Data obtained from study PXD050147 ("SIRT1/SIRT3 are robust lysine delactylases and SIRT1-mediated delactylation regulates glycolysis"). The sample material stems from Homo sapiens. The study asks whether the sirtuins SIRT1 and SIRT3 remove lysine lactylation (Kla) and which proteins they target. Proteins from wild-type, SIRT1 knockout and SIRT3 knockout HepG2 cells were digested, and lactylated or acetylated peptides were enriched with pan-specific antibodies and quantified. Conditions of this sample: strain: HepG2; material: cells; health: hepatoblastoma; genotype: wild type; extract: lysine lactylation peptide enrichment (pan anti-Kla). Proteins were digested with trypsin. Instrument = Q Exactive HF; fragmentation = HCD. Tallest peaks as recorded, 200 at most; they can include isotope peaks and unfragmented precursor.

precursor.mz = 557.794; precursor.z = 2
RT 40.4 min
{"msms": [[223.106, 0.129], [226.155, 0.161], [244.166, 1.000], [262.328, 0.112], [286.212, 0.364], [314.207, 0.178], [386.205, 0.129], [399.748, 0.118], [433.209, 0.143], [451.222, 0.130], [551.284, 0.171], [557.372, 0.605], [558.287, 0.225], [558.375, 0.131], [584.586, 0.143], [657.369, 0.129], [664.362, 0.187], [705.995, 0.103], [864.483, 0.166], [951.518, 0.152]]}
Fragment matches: a2 = 223.11, y3-H2O = 386.21, b3-H2O = 433.21, b3 = 451.22, y4 = 551.28, y5 = 664.36, y6 = 864.48, y7 = 951.52
Peptide call: YSK[+72.0211]IFEQK
Estimated probability: 90%
Chemical formula: C52H79N11O16
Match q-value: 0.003
Source protein: Eukaryotic translation initiation factor 3 subunit B (EIF3B, P55884)
Organism: Homo sapiens
Measured neutral mass: 1113.573 Da
Order not shown by the fragments: F5-K8